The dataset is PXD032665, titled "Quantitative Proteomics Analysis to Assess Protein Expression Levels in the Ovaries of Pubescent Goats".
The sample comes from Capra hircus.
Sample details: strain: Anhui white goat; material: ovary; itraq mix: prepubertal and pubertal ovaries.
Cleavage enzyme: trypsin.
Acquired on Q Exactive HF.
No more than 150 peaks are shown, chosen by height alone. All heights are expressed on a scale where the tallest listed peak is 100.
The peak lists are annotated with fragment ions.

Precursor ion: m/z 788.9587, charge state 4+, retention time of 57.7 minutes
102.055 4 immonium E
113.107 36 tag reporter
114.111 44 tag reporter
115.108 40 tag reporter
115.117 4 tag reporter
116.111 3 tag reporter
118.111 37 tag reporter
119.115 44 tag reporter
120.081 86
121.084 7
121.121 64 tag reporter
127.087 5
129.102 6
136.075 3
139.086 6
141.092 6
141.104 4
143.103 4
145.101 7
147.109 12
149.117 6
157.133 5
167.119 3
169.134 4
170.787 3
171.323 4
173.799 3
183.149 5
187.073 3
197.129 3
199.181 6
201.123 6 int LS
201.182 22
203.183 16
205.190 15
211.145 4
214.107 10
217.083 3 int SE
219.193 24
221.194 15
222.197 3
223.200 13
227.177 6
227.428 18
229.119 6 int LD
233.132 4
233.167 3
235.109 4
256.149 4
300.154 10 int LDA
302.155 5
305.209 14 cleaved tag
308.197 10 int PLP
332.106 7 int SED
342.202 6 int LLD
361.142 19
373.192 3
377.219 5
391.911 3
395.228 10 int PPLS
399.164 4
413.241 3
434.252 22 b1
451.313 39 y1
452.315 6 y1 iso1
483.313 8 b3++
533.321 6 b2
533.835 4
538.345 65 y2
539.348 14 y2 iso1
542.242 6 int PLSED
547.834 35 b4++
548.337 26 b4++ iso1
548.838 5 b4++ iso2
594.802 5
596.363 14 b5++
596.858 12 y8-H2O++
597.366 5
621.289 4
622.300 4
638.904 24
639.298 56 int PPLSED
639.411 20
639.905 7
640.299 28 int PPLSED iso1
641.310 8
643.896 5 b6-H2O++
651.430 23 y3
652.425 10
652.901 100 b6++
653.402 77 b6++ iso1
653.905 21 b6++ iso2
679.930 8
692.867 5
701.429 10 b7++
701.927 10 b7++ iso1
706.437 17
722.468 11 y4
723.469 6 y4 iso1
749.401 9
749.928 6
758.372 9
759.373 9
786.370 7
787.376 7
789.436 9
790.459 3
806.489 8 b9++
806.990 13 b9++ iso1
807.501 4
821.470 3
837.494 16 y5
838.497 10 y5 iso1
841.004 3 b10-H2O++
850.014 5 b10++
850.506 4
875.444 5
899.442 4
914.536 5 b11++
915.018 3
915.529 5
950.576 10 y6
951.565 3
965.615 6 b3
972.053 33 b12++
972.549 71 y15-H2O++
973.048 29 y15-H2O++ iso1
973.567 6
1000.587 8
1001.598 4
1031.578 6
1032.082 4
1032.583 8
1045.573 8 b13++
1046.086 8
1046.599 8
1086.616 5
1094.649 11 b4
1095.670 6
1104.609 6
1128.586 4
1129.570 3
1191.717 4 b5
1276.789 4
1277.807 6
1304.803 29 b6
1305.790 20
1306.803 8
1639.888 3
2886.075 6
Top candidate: [iTRAQ8plex]-EVK[iTRAQ8plex]EPLPPLSEDFLLDALSK[iTRAQ8plex] (confident)
Formula: C124[13C]21H238N31[15N]3O42; Monoisotopic mass: 3151.8148 Da; Error: -2.9 ppm; Matched intensity: 62%; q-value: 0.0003; Residues the ladder does not order: P8-L9